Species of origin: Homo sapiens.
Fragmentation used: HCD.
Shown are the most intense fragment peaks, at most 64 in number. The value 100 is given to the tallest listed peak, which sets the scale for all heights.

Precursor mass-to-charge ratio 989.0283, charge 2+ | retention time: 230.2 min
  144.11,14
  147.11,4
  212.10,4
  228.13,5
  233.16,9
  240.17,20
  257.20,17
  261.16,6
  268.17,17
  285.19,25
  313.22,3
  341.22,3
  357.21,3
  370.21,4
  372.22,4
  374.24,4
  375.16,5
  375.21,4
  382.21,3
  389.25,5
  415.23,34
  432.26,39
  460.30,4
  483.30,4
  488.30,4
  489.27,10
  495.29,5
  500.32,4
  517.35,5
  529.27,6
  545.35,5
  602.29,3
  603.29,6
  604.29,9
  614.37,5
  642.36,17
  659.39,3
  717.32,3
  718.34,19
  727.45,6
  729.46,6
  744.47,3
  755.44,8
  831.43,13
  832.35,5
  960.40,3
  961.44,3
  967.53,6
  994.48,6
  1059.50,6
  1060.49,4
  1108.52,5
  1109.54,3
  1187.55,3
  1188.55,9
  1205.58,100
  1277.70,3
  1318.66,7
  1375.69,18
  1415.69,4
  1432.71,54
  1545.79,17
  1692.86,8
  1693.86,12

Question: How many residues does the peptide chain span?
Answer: 17 residues in total.

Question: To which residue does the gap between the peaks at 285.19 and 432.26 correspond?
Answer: The observed gap, 147.07, agrees with the residue mass of phenylalanine (F), 147.07.

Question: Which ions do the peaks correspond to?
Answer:
- 147.11: y1 +K
- 374.24: y3 +QV
- 489.27: y4 +D
- 604.29: y5 +D
- 718.34: y6 +N
- 831.43: y7 +L
- 994.48: y8 +Y
- 1108.52: y9 +N
- 1205.58: y10 +P
- 603.29: y10^2
- 1318.66: y11 +L
- 1375.69: y12 +G
- 1432.71: y13 +G
- 1545.79: y14 +I
- 1692.86: y15 +F
- 285.19: b2 +[+43.0058]-KL
- 432.26: b3 +F
- 545.35: b4 +I
- 659.39: b6 +GG
- 357.21: y3-17
- 1188.55: y10-17
- 1415.69: y13-17
- 268.17: b2-17
- 415.23: b3-17
- 642.36: b6-17
- 755.44: b7-17
- 144.11: a1
- 257.20: a2
- 517.35: a4
- 212.10: internal-PN
- 228.13: internal-LN
- 233.16: internal-LF-28
- 261.16: internal-LF
- 341.22: internal-IGGL
- 382.21: internal-GLPN
- 602.29: internal-PNYLN
- 717.32: internal-PNYLND
- 1693.86: y15 isotope

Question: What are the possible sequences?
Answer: [+43.0058]-KLFIGGLPNYLNDDQVK, probability 0.98

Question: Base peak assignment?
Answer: The peak at m/z 1205.58 is assigned to y10, which represents the last 10 residues (PNYLNDDQVK), charge 1+.

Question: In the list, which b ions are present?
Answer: b2, b3, b4 and b6.

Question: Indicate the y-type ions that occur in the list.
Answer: y1, y3, y4, y5, y6, y7, y8, y9, y10, y11, y12, y13, y14 and y15.